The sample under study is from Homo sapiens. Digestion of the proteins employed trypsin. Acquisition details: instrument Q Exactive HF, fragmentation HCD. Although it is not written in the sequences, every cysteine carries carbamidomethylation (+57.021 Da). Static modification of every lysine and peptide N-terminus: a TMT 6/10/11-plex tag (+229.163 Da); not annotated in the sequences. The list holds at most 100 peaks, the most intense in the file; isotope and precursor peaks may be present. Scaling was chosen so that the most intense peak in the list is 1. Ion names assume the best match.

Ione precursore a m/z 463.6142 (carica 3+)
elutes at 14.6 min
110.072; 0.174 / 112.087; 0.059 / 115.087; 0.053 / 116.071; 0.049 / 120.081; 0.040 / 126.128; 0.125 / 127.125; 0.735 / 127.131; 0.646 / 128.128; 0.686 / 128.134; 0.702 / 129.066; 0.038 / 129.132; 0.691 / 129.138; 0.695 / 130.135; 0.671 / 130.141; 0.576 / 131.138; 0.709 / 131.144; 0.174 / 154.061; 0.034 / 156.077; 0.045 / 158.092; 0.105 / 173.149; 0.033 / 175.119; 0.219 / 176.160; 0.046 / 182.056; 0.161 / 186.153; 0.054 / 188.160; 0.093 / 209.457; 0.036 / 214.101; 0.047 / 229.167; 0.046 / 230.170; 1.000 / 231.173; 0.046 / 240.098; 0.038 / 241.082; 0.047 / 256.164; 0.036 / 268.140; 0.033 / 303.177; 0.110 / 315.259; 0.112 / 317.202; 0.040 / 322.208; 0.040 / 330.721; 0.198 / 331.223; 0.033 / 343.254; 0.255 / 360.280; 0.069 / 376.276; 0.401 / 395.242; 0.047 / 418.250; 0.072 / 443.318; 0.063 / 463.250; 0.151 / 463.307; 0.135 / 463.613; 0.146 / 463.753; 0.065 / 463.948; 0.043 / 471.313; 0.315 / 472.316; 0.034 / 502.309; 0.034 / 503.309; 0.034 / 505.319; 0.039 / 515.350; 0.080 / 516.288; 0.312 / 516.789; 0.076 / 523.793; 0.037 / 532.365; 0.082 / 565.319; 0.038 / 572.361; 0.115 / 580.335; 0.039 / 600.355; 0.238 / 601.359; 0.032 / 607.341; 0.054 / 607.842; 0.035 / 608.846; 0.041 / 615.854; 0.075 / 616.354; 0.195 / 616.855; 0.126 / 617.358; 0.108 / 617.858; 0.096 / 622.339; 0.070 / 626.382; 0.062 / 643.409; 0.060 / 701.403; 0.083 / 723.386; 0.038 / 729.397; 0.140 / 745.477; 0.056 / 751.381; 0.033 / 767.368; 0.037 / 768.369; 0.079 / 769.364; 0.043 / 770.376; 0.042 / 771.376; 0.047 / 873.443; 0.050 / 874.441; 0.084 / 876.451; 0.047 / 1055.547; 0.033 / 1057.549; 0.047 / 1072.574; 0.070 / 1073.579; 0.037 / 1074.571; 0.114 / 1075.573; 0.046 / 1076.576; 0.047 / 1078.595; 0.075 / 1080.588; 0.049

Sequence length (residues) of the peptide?
Peptide length = 7 residues.

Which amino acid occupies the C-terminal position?
Lysine (K)

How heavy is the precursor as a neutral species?
1387.821 Da. Working: subtract the proton mass 1.00728 from the m/z, then multiply by 3.

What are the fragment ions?
y(1): 376.276
y(3)++: 330.721
y(4)++: 395.242
y(6)++: 523.793
b(1): 343.254
b(2): 471.313
b(3): 600.355
b(4): 729.397
y(2)-NH3: 515.350
y(3)-NH3: 643.409
y(3)-NH3++: 322.208
a(1): 315.259
a(2): 443.318
a(3): 572.361
a(4): 701.403
prec+++: 463.613
immonium R-NH3: 112.087
tag ion: 230.170
reporter ion: 126.128
reporter ion: 127.125
reporter ion: 127.131
reporter ion: 128.128
reporter ion: 128.134
reporter ion: 129.132
reporter ion: 129.138
reporter ion: 130.135
reporter ion: 130.141
reporter ion: 131.138
reporter ion: 131.144
tag ion isotope: 231.173
y(3)++ isotope: 331.223
prec+++ isotope: 463.948
b(2) isotope: 472.316
b(3) isotope: 601.359

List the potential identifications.
LQEEQRK
Match confidence: fairly confident, 95%
Not ruled out: none found

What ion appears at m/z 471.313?
Peak at m/z 471.313, assigned b(2): the first 2 residues (LQ), charge 1+.

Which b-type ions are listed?
b1, b2, b3 and b4.

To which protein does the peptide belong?
Uncharacterized protein C1orf185 (C1orf185, Q5T7R7), residues 85 to 91; it is shared, with other genes numbering 2.

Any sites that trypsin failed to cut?
Uncut after R6; total 1.